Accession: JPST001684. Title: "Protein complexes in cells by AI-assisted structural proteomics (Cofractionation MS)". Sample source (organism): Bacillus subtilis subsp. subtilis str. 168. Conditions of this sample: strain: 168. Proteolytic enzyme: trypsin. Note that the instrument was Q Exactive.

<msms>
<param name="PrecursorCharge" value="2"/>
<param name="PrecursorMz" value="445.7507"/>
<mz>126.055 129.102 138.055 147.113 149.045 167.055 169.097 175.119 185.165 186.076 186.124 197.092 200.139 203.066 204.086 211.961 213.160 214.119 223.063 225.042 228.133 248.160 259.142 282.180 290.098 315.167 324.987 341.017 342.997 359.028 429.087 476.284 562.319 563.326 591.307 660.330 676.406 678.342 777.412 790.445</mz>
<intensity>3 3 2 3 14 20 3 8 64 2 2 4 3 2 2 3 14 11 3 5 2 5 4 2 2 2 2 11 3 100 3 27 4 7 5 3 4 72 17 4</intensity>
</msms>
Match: IVSDSLTR - 99%
Mods: none; Chemical formula: C37H67N11O14; Mass error: -0.1 ppm; Share of listed intensity explained: 49%; Bond coverage: 5 of 7; Protein's organism: Bacillus subtilis; Measured neutral mass: 889.487 Da
Explained peaks:
678.34 → y(6)
185.17 → a(2)
476.28 → y(4)
777.41 → y(7)
213.16 → b(2)
175.12 → y(1)
591.31 → y(5)
259.14 → y(2)-NH3
660.33 → y(6)-H2O
290.10 → int. SDS
203.07 → int. SD
282.18 → b(3)-H2O